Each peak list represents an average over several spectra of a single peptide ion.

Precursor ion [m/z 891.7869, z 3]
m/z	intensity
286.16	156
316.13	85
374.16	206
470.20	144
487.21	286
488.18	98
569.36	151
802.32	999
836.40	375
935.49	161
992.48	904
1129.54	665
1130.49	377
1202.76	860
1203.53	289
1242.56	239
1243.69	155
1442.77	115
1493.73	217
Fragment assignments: 487.21: y5 | 836.40: y8 | 935.49: y9 | 992.48: y10 | 1129.54: y11 | 1242.56: y12 | 1442.77: y14 | 1202.76: y21++ | 802.32: y21+++ | 316.13: y3-NH3 | 470.20: y5-NH3 | 569.36: y6-NH3 | 488.18: y5 isotope | 1130.49: y11 isotope | 1243.69: y12 isotope
First choice: LGVPLYEWWSEALHGVSYVGPGTR (good, 90%)
Modified residues: none; Molecular formula: C126H181N31O34; Intensity explained: 87%; Cleavages seen: 8 of 23

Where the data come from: This one is from Zea mays. The spectra were recorded with HCD fragmentation. MS2 resolution: low (0.5 m/z tolerance).